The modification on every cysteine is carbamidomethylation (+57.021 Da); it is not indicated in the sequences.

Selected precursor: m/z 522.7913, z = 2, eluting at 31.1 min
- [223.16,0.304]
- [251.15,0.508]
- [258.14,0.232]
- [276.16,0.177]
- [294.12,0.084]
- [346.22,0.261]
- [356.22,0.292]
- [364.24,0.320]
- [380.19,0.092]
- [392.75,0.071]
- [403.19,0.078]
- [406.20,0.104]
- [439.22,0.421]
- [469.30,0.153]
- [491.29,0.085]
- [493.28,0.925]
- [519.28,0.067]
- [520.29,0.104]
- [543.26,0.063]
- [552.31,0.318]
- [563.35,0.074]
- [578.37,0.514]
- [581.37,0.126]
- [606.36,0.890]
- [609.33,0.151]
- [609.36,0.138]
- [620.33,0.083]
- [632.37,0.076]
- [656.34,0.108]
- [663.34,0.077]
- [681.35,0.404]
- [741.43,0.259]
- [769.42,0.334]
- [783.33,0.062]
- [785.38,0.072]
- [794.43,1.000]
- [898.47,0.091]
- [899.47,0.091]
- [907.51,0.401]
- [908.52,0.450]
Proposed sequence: HIIELYEK
Conf.: about even, 50%
Competing matches: HLIELYEK (about even, 50%)
Mass alone cannot separate the I and L versions.
Marked peaks under the best match:
- [223.16,0.304] a2
- [251.15,0.508] b2
- [258.14,0.232] y2-H2O
- [276.16,0.177] y2
- [294.12,0.084] none
- [346.22,0.261] b3-H2O
- [356.22,0.292] int IIE
- [364.24,0.320] b3
- [380.19,0.092] none
- [392.75,0.071] none
- [403.19,0.078] none
- [406.20,0.104] int ELY
- [439.22,0.421] y3
- [469.30,0.153] int IIEL
- [491.29,0.085] none
- [493.28,0.925] b4
- [519.28,0.067] int IELY
- [520.29,0.104] none
- [543.26,0.063] none
- [552.31,0.318] y4
- [563.35,0.074] none
- [578.37,0.514] a5
- [581.37,0.126] none
- [606.36,0.890] b5
- [609.33,0.151] none
- [609.36,0.138] none
- [620.33,0.083] none
- [632.37,0.076] none
- [656.34,0.108] none
- [663.34,0.077] y5-H2O
- [681.35,0.404] y5
- [741.43,0.259] a6
- [769.42,0.334] b6
- [783.33,0.062] none
- [785.38,0.072] none
- [794.43,1.000] y6
- [898.47,0.091] b7
- [899.47,0.091] b7 isotope
- [907.51,0.401] y7
- [908.52,0.450] y7 isotope

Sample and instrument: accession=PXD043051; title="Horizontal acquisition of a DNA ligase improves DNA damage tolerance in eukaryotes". The sample was sourced from Adineta vaga. Experimental condition: material: whole animal soluble protein extract. Protease for the digest: trypsin. Instrument for these spectra: timsTOF Pro.